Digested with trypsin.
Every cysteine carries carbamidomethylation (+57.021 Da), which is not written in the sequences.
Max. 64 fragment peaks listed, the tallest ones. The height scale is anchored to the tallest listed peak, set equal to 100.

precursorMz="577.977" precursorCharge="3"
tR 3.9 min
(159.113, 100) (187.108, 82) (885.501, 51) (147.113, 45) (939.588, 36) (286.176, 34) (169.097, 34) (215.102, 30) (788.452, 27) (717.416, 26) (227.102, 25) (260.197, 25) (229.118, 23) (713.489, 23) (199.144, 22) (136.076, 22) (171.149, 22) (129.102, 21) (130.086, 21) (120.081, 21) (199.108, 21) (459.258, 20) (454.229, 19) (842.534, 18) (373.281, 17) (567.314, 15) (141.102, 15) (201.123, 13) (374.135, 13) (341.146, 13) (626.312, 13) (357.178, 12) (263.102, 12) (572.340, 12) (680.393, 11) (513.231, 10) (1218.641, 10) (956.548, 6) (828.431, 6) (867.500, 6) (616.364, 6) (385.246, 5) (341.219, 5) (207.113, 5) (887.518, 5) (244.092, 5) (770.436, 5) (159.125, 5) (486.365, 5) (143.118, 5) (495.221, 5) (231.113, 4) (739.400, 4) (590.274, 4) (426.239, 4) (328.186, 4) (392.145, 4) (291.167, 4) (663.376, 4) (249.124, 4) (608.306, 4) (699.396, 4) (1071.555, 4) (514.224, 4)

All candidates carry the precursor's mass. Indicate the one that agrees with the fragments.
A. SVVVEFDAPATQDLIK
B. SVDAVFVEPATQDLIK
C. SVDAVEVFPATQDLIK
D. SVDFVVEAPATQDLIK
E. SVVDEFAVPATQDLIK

The answer is A, SVVVEFDAPATQDLIK.

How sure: very high, 99%
Labelled peaks:
120.081	immonium F
129.102	y1-H2O
130.086	y1-NH3
147.113	y1
159.113	a2
169.097	b2-H2O
171.149	int VV-CO
187.108	b2
199.144	int VV
201.123	int VE-CO
229.118	int VE
244.092	int QD
260.197	y2
263.102	int FD
286.176	b3
328.186	int VVE
357.178	int QDL
373.281	y3
374.135	int EFD-H2O
385.246	b4
392.145	int EFD
513.231	int PATQD
616.364	y5
626.312	int PATQDL
699.396	y6-H2O
717.416	y6
770.436	y7-H2O
788.452	y7
867.500	y8-H2O
885.501	y8
956.548	y9
1071.555	y10
1218.641	y11